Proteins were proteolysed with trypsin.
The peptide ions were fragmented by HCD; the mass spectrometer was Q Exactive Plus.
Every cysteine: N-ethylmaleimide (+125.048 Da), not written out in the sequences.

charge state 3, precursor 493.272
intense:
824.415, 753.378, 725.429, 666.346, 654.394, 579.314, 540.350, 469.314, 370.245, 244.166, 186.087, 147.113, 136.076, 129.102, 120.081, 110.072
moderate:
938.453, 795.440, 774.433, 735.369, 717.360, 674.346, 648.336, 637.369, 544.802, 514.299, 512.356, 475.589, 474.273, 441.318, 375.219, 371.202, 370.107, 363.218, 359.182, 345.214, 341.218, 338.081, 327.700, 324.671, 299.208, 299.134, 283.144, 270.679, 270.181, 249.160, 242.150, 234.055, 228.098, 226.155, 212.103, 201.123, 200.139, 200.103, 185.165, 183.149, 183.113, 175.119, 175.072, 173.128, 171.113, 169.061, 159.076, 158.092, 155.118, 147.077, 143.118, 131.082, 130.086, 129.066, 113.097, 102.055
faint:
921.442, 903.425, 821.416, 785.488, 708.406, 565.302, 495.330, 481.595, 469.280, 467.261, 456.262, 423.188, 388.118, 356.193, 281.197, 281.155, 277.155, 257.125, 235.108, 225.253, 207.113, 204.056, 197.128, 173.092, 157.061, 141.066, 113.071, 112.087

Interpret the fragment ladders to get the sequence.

Since the precursor at m/z 493.272 has charge 3+, its neutral mass is 1476.794 Da.

Stepping through the y ions from the C-terminus, beginning from water plus a proton (19.018):
y1 147.113: +128.095 = K
y2 244.166: +97.053 = P
y3 345.214: +101.048 = T
y5 579.314: +234.100 = a mass that would fit A + Y, or F + S, or H + P
y6 666.346: +87.032 = S
y7 753.378: +87.032 = S
y8 824.415: +71.037 = A
y9 938.453: +114.038 = N
From the last y ion to the whole peptide (MH+): 539.35 = a gap, not read here

With a proton (1.007) as the starting point, the b ladder from the N-terminus reads:
b2 200.139: +199.132 = a mass that would fit A + K
b3 299.208: +99.069 = V
b4 370.245: +71.037 = A
b5 469.314: +99.069 = V
b6 540.350: +71.036 = A
b7 654.394: +114.044 = N
b8 725.429: +71.035 = A

These steps get as far as [199.132]VAVANASS[234.100]TPK, leaving the gaps open.

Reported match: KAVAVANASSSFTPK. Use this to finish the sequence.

199.132 = KA (calculated 199.132)
234.100 = SF (calculated 234.100)
The peptide's calculated mass is 1476.794 Da.

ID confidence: 99%
Fragment ions:
- y1, 147.113
- y2, 244.166
- y3, 345.214
- y5, 579.314
- y6, 666.346
- y7, 753.378
- y8, 824.415
- y9, 938.453
- b2, 200.139
- b3, 299.208
- b4, 370.245
- b5, 469.314
- b6, 540.350
- b6(2+), 270.679
- b7, 654.394
- b7(2+), 327.700
- b8, 725.429
- b8(2+), 363.218
- y1-H2O, 129.102
- y1-NH3, 130.086
- y4-H2O, 474.273
- y5-H2O(2+), 281.155
- y6-H2O, 648.336
- y6-H2O(2+), 324.671
- y7-H2O, 735.369
- b2-NH3, 183.113
- b3-H2O, 281.197
- b5-H2O(2+), 226.155
- b7-NH3, 637.369
- b8-NH3, 708.406
- b9-NH3, 795.440
- a5, 441.318
- a6, 512.356
- internal AS-CO, 131.082
- internal AS-H2O, 141.066
- internal AV-CO, 143.118
- internal SS-CO, 147.077
- internal SS-H2O, 157.061
- internal AN-CO, 158.092
- internal AS, 159.076
- internal AV, 171.113
- internal SS, 175.072
- internal AN, 186.087
- internal SF-CO, 207.113
- internal SF, 235.108
- internal AVA, 242.150
- internal ANA, 257.125
- internal VAV, 270.181
- internal AVAV, 341.218
- internal AVAN, 356.193
- internal SSFT, 423.188
- F immonium, 120.081